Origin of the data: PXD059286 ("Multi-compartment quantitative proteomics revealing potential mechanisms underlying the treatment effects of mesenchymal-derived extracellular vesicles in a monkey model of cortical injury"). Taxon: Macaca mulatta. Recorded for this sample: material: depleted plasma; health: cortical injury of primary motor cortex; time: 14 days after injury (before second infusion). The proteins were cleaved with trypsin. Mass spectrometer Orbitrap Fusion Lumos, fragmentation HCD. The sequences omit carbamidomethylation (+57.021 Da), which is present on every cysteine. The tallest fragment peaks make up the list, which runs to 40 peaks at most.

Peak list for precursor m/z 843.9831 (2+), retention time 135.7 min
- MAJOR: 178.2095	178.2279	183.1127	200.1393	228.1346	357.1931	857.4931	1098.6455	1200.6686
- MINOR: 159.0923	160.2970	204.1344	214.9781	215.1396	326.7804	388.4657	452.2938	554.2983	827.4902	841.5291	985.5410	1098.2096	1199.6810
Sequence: QVFLTLQPTWVAVGK
Chance of being right: 0.90
Chemical formula: C81H127N19O20; Calculated monoisotopic mass: 1685.9505 Da; Backbone bonds with an ion: 6 of 14; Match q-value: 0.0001; Stretches of unproven order: Q1-V2, F3-L4, P8-V13, G14-K15
Ions assigned: y8 = 857.4931 | a2 = 200.1393 | b2 = 228.1346 | y10 = 1098.6455 | b3-18 = 357.1931 | y2 = 204.1344 | immonium W = 159.0923 | y11 = 1199.6810 | y9 = 985.5410